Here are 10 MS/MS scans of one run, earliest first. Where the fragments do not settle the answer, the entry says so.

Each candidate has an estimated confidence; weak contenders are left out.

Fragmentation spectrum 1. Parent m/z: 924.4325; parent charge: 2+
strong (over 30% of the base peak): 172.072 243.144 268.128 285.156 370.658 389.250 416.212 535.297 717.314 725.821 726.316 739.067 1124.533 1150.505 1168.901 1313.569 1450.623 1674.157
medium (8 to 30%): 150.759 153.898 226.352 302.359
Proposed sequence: NGLIHYDSGDNSAN(deam)NKK (confidence 75%) or NGLIHYDSGDN(deam)SANNKK (confidence 10%)
The peaks do not settle the modification site.
Ion assignments (best match): b3 = 285.156, y12 = 1313.569, y11 = 1150.505, y13 = 1450.623, y13²⁺ isotope = 726.316, b2 = 172.072, b5 = 535.297, y13²⁺ = 725.821, internal-NK = 243.144, y3 = 389.250, b3-NH3 = 268.128

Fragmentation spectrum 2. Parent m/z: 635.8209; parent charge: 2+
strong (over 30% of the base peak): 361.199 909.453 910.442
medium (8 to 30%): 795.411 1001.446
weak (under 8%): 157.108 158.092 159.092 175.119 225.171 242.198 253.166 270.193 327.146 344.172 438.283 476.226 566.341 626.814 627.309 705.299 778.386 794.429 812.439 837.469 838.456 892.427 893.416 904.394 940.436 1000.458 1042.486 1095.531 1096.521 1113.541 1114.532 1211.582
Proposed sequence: RIPAQGGN(deam)DWR (confidence 98%)
Ion assignments: y2 = 361.199, b9 = 910.442, y9 = 1001.446, b8 = 795.411, b9-NH3 = 893.416, p-NH3²⁺ = 627.309, y1 = 175.119, b9-H2O = 892.427, p-H2O²⁺ = 626.814, b2 = 270.193, y10 = 1114.532, y3 = 476.226, y2-NH3 = 344.172, y1-H2O = 157.108, a2 = 242.198, W immonium = 159.092, b10 = 1096.521, b2-NH3 = 253.166, b5 = 566.341, y1-NH3 = 158.092, b8-NH3 = 778.386, b4 = 438.283, y8 = 904.394, y6 = 705.299

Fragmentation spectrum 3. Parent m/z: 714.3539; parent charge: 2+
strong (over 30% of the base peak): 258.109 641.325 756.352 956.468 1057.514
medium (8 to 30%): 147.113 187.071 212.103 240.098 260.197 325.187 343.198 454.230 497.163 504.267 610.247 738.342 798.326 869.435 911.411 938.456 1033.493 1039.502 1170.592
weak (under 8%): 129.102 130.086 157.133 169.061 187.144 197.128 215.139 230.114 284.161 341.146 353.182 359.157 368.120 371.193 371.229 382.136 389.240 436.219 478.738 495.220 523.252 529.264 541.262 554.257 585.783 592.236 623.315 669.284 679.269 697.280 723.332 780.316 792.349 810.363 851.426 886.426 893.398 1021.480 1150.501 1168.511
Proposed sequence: EGAITSLN(deam)HDEIK (confidence 99%)
Ion assignments: y9 = 1057.514, b3 = 258.109, y6 = 756.352, y5 = 641.325, y8 = 956.468, y7 = 869.435, b2 = 187.071, y9-H2O = 1039.502, a4 = 343.198, b3-H2O = 240.098, y4 = 504.267, y10 = 1170.592, y1 = 147.113, b5-H2O = 454.230, y2 = 260.197, internal-N(deam)HDE = 497.163, y8-H2O = 938.456, y6-H2O = 738.342, internal-IT = 215.139, y9²⁺ = 529.264, b4-H2O = 353.182, y1-H2O = 129.102, b4 = 371.193, y1-NH3 = 130.086, b2-H2O = 169.061, internal-HDEI = 495.220, y7-H2O = 851.426, internal-HDE = 382.136, y3 = 389.240, b11-H2O = 1150.501, a3 = 230.114, b6-H2O = 541.262, internal-N(deam)HD = 368.120, y3-H2O = 371.229, y5-H2O = 623.315, internal-IT-CO = 187.144, internal-IT-H2O = 197.128, b11 = 1168.511, y8²⁺ = 478.738

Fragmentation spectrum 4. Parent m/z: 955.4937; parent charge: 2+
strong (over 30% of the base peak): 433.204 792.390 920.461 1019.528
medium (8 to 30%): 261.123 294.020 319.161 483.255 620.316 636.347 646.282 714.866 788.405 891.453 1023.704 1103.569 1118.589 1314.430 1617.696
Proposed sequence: (ac)-AAINAHSVNVVPYVNGDK (confidence 30%)
Ion assignments: y7 = 792.390, y4 = 433.204, b10 = 1019.528, b9 = 920.461, y8 = 891.453, b11 = 1118.589, b5 = 483.255, b6 = 620.316, y3 = 319.161, b8-H2O = 788.405, internal-PYVNGD = 646.282, internal-PY = 261.123

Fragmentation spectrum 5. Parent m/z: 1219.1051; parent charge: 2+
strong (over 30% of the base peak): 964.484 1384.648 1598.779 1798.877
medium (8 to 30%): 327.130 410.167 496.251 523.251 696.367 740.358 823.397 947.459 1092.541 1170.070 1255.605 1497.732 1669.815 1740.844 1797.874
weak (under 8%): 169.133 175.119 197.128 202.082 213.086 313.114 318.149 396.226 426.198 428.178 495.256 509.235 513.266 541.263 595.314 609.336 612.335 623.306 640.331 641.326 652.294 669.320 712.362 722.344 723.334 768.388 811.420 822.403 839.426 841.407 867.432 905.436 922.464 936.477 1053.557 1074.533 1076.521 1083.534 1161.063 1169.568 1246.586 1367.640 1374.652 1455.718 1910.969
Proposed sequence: VPNN(deam)TLGAATIEYQPGNSIGTYR (confidence 60%) or VPN(deam)NTLGAATIEYQPGNSIGTYR (confidence 40%)
The peaks do not settle the modification site.
Ion assignments (best match): y9 = 964.484, y12 = 1384.648, y17 isotope = 1798.877, y14 = 1598.779, y11 = 1255.605, y17 = 1797.874, internal-PNN(deam) = 327.130, y15 = 1669.815, y13 = 1497.732, y10 = 1092.541, y4 = 496.251, y6 = 696.367, y16 = 1740.844, y9-NH3 = 947.459, y13-H2O²⁺ = 740.358, b8 = 768.388, y22²⁺ = 1169.568, internal-PNN(deam)T = 428.178, y22-NH3²⁺ = 1161.063, a2 = 169.133, y1 = 175.119, y18 = 1910.969, internal-PNN(deam)TL = 541.263, y8 = 867.432, a6 = 612.335, b5-H2O = 509.235, y5 = 609.336, b9 = 839.426, internal-NS = 202.082, b11 = 1053.557, b4 = 426.198, b9-NH3 = 822.403, b6 = 640.331, b10-H2O = 922.464, b6-NH3 = 623.306, b2 = 197.128, b14-H2O = 1455.718, y10-H2O = 1074.533

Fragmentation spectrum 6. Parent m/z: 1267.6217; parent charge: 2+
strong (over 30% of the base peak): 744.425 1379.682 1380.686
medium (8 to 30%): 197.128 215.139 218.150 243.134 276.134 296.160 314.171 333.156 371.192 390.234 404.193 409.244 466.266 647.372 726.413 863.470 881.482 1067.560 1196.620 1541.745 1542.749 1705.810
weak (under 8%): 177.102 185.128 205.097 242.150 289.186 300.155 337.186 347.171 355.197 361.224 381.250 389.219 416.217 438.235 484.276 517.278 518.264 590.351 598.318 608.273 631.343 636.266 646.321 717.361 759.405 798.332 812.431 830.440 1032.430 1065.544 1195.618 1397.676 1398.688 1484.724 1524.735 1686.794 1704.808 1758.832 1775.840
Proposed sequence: EIALGFQAYGSW(ox)GAWHPGSITAAK (confidence 75%)
Ion assignments: y8 = 744.425, y13-H2O isotope = 1380.686, y13-H2O = 1379.682, b3 = 314.171, y15 isotope = 1542.749, y9 = 881.482, a2 = 215.139, b2 = 243.134, b3-H2O = 296.160, y15 = 1541.745, y4 = 390.234, b5-H2O = 466.266, internal-GFQ = 333.156, y7 = 647.372, b4-H2O = 409.244, y12 isotope = 1196.620, internal-GFQA = 404.193, y8-H2O = 726.413, y10 = 1067.560, y2 = 218.150, internal-FQ = 276.134, y9-H2O = 863.470, b5 = 484.276, y12 = 1195.618, y17 = 1775.840, internal-ALG = 242.150, y3 = 289.186, y16 = 1704.808, internal-IA = 185.128, y12²⁺ = 598.318, b8-H2O = 812.431, internal-GF = 205.097, b7 = 759.405, y6 = 590.351, b6 = 631.343, internal-ALGF = 389.219, y14 = 1484.724, y17-NH3 = 1758.832, y16-H2O = 1686.794, internal-PGSI = 355.197, internal-FQA = 347.171, internal-GF-CO = 177.102, b8 = 830.440

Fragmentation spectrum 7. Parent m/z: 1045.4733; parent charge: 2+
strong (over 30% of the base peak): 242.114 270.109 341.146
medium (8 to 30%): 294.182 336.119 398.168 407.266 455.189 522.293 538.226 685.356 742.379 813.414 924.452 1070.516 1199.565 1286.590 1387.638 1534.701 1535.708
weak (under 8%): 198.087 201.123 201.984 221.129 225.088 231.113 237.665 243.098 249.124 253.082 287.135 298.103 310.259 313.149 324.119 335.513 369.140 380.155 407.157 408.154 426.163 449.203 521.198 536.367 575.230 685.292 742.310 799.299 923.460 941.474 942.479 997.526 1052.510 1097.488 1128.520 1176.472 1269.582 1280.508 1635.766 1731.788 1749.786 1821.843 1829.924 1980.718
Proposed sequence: (+26)-NEAGGTFTSEEQAGYDLFK (confidence 85%)
Ion assignments: b2 = 270.109, a2 = 242.114, b3 = 341.146, y6 = 742.379, y11 = 1286.590, y12 = 1387.638, y7 = 813.414, y2 = 294.182, b6-H2O = 538.226, b4 = 398.168, y4 = 522.293, y13 isotope = 1535.708, y9 = 1070.516, y13 = 1534.701, y10 = 1199.565, y8-NH3 = 924.452, y3 = 407.266, internal-GYD = 336.119, b5 = 455.189, y5 = 685.356, internal-TF = 249.124, internal-TF-H2O = 231.113, y8 isotope = 942.479, y16 = 1749.786, internal-AGYD = 407.157, y8 = 941.474, b3-NH3 = 324.119, y14 = 1635.766, internal-TF-CO = 221.129, b7-H2O = 685.292, b2-NH3 = 253.082, y16-H2O = 1731.788, b4-H2O = 380.155, y9-H2O = 1052.510, internal-AGGT = 287.135, internal-GYDL = 449.203, a3 = 313.149, y8-H2O = 923.460

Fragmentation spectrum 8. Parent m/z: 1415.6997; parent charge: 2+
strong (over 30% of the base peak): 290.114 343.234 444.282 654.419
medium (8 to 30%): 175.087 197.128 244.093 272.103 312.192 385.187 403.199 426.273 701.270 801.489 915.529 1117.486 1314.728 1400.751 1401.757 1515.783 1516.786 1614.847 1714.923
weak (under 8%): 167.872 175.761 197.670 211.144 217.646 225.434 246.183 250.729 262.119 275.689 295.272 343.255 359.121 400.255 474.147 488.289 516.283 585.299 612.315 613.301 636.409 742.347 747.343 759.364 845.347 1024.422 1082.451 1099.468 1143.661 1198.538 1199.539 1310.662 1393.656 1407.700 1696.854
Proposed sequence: W(ox)SLLNEDDQVVDSGNNLNFPITPVK (confidence 75%)
Ion assignments: y6 = 654.419, y3 = 343.234, b2 = 290.114, y4 = 444.282, b3 = 403.199, y14 isotope = 1516.786, y14 = 1515.783, y7 = 801.489, b3-H2O = 385.187, y13 isotope = 1401.757, b2-H2O = 272.103, y15 = 1614.847, y13 = 1400.751, y8 = 915.529, internal-PIT = 312.192, internal-PV = 197.128, a1 = 175.087, b9 = 1117.486, internal-NE = 244.093, y4-H2O = 426.273, b5-NH3 = 613.301, a2 = 262.119, b9-H2O = 1099.468, b6 = 759.364, a4 = 488.289, internal-NED = 359.121, internal-NEDD = 474.147, b10-H2O isotope = 1199.539, b5-H2O = 612.315, b4 = 516.283, b6-NH3 = 742.347, y6-H2O = 636.409, b10-H2O = 1198.538, internal-PI = 211.144, y2 = 246.183

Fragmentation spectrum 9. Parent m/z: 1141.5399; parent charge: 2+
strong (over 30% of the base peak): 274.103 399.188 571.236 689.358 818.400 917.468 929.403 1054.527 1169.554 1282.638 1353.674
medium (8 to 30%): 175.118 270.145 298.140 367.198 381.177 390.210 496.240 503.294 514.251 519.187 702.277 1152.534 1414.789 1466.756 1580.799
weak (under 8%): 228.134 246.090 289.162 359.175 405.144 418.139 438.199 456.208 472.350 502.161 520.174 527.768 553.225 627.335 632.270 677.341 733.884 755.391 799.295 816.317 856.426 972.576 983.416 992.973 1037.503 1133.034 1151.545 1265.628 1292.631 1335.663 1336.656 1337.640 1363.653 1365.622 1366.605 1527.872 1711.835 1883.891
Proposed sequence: SN(-nh3)ITGDMNIAIDHVEGELTNR (confidence 70%)
Ion assignments: y9 = 1054.527, y12 = 1353.674, y10 = 1169.554, y11 = 1282.638, y7 = 818.400, b4 = 399.188, b6 = 571.236, internal-TGD = 274.103, y6 = 689.358, y8 = 917.468, b9 = 929.403, b3 = 298.140, y4 = 503.294, y13 = 1466.756, b7 = 702.277, y14 = 1580.799, a3 = 270.145, y3 = 390.210, y10-NH3 = 1152.534, b4-H2O = 381.177, y1 = 175.118, y12-NH3 = 1336.656, b8 = 816.317, y15²⁺ = 856.426, b5-H2O = 438.199, p-NH3²⁺ = 1133.034, y18²⁺ = 992.973, b6-H2O = 553.225, y12²⁺ = 677.341, y10-H2O = 1151.545, b13 = 1365.622, y9-NH3 = 1037.503, b10-NH3 = 983.416, internal-TGDM = 405.144, y17 = 1883.891, b8-NH3 = 799.295, y2 = 289.162, y15 = 1711.835, internal-MN = 246.090, internal-MNI = 359.175, y12-H2O = 1335.663, internal-GDMN = 418.139, y13²⁺ = 733.884, internal-NI = 228.134, b5 = 456.208

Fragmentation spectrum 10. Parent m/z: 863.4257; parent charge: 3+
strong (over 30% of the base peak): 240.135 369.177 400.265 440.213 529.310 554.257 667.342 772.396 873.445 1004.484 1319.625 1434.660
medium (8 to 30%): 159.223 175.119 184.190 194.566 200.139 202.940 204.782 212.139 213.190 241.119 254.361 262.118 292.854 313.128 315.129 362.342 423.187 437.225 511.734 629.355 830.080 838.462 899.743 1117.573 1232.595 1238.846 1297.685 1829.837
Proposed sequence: (+26)-VNEANLIFNIDSDLMTGADEPKR (confidence 90%)
Ion assignments: b6 = 667.342, y8 = 873.445, b2 = 240.135, y9 = 1004.484, y7 = 772.396, y13 = 1434.660, b5 = 554.257, y4 = 529.310, b4 = 440.213, b3 = 369.177, y12 = 1319.625, y3 = 400.265, y10 = 1117.573, y11 = 1232.595, a2 = 212.139, b4-NH3 = 423.187, y8²⁺ = 437.225, y1 = 175.119, internal-FN = 262.118, internal-NEA = 315.129

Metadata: The sample under study is from Flavobacterium johnsoniae UW101. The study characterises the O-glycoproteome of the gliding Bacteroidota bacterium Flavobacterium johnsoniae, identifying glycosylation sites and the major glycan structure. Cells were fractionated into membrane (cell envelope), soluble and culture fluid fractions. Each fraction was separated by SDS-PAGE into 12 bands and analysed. Conditions of this sample: strain: UW101; extract: SDS-PAGE gel bands, trypsin digest. Proteolysis was carried out with trypsin. MS used: Orbitrap Fusion Lumos.